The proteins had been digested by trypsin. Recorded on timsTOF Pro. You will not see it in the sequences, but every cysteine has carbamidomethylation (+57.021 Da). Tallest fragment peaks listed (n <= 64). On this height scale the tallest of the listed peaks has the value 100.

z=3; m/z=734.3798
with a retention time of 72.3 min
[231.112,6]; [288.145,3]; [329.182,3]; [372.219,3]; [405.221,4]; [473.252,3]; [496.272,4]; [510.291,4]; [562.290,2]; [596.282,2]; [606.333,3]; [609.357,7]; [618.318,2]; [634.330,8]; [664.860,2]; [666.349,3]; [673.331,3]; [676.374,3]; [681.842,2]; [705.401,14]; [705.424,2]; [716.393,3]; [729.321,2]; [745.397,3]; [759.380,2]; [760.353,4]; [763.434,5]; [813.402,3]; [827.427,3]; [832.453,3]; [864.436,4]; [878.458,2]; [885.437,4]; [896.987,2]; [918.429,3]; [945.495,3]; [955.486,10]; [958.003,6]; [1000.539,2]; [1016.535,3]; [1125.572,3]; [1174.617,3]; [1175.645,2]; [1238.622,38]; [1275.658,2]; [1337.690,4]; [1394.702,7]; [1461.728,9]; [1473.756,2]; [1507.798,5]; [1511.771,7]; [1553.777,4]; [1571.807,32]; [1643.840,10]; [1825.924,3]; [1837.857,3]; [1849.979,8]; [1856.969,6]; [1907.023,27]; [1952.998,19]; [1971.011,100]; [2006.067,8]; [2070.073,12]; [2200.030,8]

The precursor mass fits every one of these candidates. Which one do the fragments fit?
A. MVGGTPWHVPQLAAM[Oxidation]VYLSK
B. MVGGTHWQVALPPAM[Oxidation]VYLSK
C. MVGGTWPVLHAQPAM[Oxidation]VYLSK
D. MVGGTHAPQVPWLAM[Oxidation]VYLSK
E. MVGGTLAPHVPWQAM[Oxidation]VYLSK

(E)
Matches among the b and y ions: 8 for A, 8 for B, 9 for C, 8 for D and 13 for E.

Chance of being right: 0.99
Fragment assignments: 510.291 y4, 609.357 y5, 827.427 y7, 955.486 y8, 1238.622 y10, 1337.690 y11, 1571.807 y13, 878.458 y15 2+, 1856.969 y16, 1971.011 y18, 2070.073 y19, 231.112 b2, 864.436 b9, 763.434 y7-CH4SO, 405.221 y7-H2O 2+, 562.290 y9-H2O 2+, 1174.617 y10-CH4SO, 1507.798 y13-CH4SO, 1553.777 y13-H2O, 813.402 y14-NH3 2+, 1849.979 y17-CH4SO, 1952.998 y18-H2O, 2006.067 y19-CH4SO, 945.495 b10-H2O, 473.252 b10-H2O 2+, 1837.857 b17-NH3, 329.182 int(GGTL)